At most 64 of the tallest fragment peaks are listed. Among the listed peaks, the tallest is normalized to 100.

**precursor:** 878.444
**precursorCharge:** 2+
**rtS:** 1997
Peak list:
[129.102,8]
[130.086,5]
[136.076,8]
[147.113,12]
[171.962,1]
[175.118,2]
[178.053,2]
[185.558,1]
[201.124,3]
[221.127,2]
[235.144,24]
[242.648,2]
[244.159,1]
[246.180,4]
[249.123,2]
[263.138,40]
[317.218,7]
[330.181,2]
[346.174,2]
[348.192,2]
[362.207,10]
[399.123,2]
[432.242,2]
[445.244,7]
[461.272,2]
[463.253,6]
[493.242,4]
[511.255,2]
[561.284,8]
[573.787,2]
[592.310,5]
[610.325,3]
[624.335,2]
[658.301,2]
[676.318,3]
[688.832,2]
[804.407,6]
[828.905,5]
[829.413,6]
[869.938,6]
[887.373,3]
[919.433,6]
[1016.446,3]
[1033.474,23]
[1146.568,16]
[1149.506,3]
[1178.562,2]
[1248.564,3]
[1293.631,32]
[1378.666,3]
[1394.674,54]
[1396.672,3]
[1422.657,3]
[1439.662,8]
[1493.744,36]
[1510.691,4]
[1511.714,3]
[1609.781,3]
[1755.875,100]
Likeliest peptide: VYVTFLNDKDEDAVK
Estimated probability: 0.99
PTMs: none
Molecular formula: C79H122N18O27
Calculated monoisotopic mass: 1754.8727 Da
Measured neutral mass: 1754.873 Da
Residues the ladder does not order: none
Fragment annotation:
y1-18 129.10
y1-17 130.09
Imm-Y 136.08
y1 147.11
internal VT 201.12
internal TF-28 221.13
a2 235.14
y2 246.18
internal TF 249.12
b2 263.14
y3 317.22
internal VTF-18 330.18
internal VTF 348.19
b3 362.21
y4 432.24
b4-18 445.24
internal VTFL 461.27
b4 463.25
internal YVTF 511.26
y5 561.28
y10^2 573.79
b5-18 592.31
b5 610.33
y6-18 658.30
y6 676.32
y12-18^2 688.83
y7 804.41
y14^2 828.91
y14^2 iso1 829.41
precursor-17^2 869.94
y8 919.43
y9-17 1016.45
y9 1033.47
y10 1146.57
b10-17 1178.56
y11 1293.63
y12 1394.67
b12-17 1422.66
b12 1439.66
y13 1493.74
b13 1510.69
b14 1609.78
precursor 1755.88

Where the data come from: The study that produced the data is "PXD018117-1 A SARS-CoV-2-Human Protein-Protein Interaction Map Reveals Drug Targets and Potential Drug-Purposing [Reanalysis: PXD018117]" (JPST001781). The peptides come from proteins digested with trypsin. Acquired on Q Exactive Plus.